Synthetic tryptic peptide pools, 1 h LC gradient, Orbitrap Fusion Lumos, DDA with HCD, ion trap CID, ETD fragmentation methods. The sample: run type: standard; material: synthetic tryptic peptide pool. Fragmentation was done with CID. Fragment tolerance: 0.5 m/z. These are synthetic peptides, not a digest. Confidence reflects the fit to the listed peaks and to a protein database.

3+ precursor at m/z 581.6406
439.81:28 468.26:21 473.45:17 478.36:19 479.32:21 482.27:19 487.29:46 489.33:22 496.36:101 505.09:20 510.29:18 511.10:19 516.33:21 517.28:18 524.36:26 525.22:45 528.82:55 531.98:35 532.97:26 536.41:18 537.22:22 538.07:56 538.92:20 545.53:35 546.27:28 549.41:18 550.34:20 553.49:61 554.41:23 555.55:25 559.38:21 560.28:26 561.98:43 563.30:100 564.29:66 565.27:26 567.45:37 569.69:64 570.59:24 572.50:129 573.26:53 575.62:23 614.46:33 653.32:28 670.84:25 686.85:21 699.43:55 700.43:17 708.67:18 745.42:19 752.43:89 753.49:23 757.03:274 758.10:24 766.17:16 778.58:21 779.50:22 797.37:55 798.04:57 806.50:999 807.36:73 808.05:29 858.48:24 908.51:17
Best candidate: TTHAPPGDTLVHLGDVL
ID confidence: high
Also possible: nothing close
Molecular formula: C77H123N21O25; Calculated monoisotopic mass: 1741.8999 Da; Intensity explained: 44%; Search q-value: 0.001; Precursor neutral mass: 1741.900 Da; Residues whose order the peaks leave open: T1-L10, L13-D15
Annotation:
806.50,b16 2+
757.03,b15 2+
496.36,b10 2+
752.43,y7
653.32,y6
753.49,y7 M+1
516.33,y5